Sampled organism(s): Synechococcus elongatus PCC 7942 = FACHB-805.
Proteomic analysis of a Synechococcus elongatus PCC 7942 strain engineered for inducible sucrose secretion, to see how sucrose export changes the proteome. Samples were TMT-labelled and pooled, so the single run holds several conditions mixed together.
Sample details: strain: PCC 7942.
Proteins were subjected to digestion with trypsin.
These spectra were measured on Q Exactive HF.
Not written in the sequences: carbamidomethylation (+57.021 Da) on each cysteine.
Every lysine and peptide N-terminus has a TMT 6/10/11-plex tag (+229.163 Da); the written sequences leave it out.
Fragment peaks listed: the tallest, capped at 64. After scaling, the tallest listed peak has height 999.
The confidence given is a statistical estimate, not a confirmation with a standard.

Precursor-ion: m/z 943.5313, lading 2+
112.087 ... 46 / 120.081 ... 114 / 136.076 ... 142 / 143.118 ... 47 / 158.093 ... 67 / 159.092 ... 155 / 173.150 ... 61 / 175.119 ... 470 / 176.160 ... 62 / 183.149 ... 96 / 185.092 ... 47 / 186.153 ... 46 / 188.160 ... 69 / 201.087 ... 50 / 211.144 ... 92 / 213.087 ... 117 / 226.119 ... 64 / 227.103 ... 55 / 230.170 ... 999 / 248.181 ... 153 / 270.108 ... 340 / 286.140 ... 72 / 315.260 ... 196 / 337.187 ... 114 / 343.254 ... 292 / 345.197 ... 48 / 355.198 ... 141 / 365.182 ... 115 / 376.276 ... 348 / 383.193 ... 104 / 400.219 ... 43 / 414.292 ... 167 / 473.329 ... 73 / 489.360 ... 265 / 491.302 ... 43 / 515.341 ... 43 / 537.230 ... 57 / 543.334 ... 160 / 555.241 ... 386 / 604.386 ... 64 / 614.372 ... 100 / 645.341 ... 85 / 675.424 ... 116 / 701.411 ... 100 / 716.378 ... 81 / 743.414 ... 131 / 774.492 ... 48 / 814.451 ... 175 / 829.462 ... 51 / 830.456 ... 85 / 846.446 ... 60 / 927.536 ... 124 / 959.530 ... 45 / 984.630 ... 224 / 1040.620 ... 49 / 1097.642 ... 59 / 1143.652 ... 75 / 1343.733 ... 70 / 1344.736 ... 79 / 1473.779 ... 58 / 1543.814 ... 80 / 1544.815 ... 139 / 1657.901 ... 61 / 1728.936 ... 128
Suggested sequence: LAEAEALLGWSVLER (confidence 99%)
Molecular formula: C83[13C]4H141N20[15N]O25 | Calculated mass: 1885.0512 Da | Precursor error: -1.7 ppm | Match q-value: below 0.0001 | From protein: Malonyl CoA-acyl carrier protein transacylase (Synpcc7942_1456, Q31N83) | Location: 32-46 | Organism: Synechococcus elongatus | Residues whose order the peaks leave open: W10-E14
Labelled peaks:
175.12: y1
846.45: y7
959.53: y8
1143.65: y10
1343.73: y12
1543.81: y14
343.25: b1
414.29: b2
543.33: b3
614.37: b4
743.41: b5
814.45: b6
927.54: b7
1040.62: b8
1097.64: b9
158.09: y1-NH3
400.22: y3-NH3
315.26: a1
515.34: a3
112.09: imm(R-NH3)
159.09: imm(W)
230.17: whole tag
1344.74: y12 isotope
1544.82: y14 isotope